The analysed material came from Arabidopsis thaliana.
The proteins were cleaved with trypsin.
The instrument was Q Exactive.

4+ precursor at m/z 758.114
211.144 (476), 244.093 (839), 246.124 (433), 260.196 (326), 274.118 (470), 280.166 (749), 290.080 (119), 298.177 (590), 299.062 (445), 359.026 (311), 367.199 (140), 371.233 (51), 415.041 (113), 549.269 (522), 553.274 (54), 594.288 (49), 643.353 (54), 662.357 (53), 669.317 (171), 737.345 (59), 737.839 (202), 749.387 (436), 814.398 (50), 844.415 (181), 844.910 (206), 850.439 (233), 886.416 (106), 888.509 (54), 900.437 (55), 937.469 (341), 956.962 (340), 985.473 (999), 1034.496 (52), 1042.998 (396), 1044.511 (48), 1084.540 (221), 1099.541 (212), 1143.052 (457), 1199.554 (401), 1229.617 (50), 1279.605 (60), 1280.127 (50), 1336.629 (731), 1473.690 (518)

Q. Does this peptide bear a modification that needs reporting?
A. Yes, report carbamidomethylation on C24.

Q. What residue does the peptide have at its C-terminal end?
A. Lysine, written K.

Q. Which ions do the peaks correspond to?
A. 260.196: y2, 549.269: y4, 662.357: y5, 749.387: y6, 850.439: y7, 937.469: y8, 1084.540: y9, 1199.554: y10, 1336.629: y11, 1473.690: y12, 737.345: y12 2+, 844.415: y14 2+, 956.962: y16 2+, 985.473: y17 2+, 1042.998: y18 2+, 1099.541: y19 2+, 1143.052: y20 2+, 1279.605: y22 2+, 371.233: y3-H2O, 1034.496: y18-NH3 2+, 244.093: b3-H2O, 211.144: internal-PI, 246.124: internal-SW-CO, 274.118: internal-SW, 280.166: internal-SPI-H2O, 290.080: internal-C[Carbamidomethyl]E, 298.177: internal-SPI, 844.910: y14 2+ M+1

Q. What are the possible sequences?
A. SSSPISWSLDGPQTIHHDFSTSLC[Carbamidomethyl]EIK [0.99]

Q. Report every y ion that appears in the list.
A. y2, y4, y5, y6, y7, y8, y9, y10, y11, y12, y14, y16, y17, y18, y19, y20 and y22.

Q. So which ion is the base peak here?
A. The annotation at m/z 985.473 is y17 2+, which stands for the last 17 residues (GPQTIHHDFSTSLCEIK), charge 2+.